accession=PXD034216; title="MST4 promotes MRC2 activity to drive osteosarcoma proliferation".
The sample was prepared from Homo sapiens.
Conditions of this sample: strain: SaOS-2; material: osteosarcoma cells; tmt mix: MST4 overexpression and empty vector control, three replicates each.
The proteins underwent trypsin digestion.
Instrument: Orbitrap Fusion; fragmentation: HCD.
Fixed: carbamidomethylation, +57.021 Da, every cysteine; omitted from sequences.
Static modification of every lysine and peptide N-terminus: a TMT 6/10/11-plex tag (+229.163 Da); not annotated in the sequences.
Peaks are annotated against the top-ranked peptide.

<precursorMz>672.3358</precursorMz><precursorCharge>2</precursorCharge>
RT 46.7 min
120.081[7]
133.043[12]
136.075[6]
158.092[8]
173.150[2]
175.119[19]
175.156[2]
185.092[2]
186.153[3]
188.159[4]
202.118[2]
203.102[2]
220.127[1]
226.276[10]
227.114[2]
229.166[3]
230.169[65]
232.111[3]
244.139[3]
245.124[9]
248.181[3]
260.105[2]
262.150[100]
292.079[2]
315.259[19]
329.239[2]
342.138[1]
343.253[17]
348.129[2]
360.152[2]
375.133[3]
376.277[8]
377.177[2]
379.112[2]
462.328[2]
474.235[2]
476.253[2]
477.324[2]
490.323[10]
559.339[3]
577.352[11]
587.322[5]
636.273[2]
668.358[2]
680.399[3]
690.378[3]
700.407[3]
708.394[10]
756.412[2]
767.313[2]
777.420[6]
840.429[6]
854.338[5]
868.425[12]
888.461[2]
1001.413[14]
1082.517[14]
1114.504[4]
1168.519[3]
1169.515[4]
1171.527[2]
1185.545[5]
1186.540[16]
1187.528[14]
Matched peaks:
* 120.081 = Imm-F
* 133.043 = Imm-C(cam)
* 158.092 = y1-NH3
* 175.119 = y1
* 230.169 = intact tag
* 232.111 = internal-CV-CO
* 244.139 = y2-H2O
* 245.124 = y2-NH3
* 260.105 = internal-CV
* 262.150 = y2
* 292.079 = internal-MC
* 315.259 = a1
* 343.253 = b1
* 360.152 = y3-NH3
* 375.133 = internal-CVD
* 377.177 = y3
* 379.112 = internal-SMC
* 462.328 = a2
* 490.323 = b2
* 559.339 = b3-H2O
* 577.352 = b3
* 636.273 = y5
* 680.399 = a4
* 690.378 = b4-H2O
* 708.394 = b4
* 767.313 = y6
* 840.429 = a5
* 854.338 = y7
* 868.425 = b5
* 1001.413 = y8
* 1082.517 = b7
Candidate: IFSMCVDSR (confidence 0.99)
PTMs: only the fixed ones; Elemental formula: C54[13C]4H95N14[15N]O17S2; Explained intensity: 74%; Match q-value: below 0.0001; Organism: Homo sapiens; Measured neutral mass: 1342.657 Da; Residues the ladder does not order: none